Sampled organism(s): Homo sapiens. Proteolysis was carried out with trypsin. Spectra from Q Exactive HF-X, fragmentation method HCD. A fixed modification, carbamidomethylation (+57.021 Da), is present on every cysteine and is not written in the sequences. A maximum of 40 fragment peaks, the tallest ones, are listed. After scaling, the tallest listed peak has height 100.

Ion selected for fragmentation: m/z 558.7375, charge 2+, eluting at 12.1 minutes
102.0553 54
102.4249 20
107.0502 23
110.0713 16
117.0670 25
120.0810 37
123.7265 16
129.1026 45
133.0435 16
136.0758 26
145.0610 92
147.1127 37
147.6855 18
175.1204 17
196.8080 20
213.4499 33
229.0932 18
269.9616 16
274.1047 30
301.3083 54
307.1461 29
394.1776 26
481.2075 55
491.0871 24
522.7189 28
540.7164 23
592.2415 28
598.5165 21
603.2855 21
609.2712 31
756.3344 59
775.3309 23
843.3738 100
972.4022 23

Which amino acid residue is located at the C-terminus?
Lysine, symbol K.

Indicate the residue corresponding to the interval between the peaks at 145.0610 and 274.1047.
Subtraction gives 129.0437, which matches the residue mass of glutamate (E) (129.0426).

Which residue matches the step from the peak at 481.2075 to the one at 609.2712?
The gap is 128.0637, which matches glutamine (Q), residue mass 128.0586.

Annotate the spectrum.
102.0553: E immonium
117.0670: a2
120.0810: F immonium
129.1026: y1-H2O
133.0435: C(cam) immonium
145.0610: b2
147.1127: y1
274.1047: b3
307.1461: y2
394.1776: y3
481.2075: y4
592.2415: y5-NH3
609.2712: y5
756.3344: y6
843.3738: y7
972.4022: y8

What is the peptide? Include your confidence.
SGESFQSSCK (firm)

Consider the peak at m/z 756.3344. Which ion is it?
m/z 756.3344 corresponds to y6, i.e. the last 6 residues (FQSSCK), charge 1+.

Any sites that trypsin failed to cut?
Missed sites: 0.

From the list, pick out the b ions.
b2 and b3.

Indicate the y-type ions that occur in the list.
y1, y2, y3, y4, y5, y6, y7 and y8.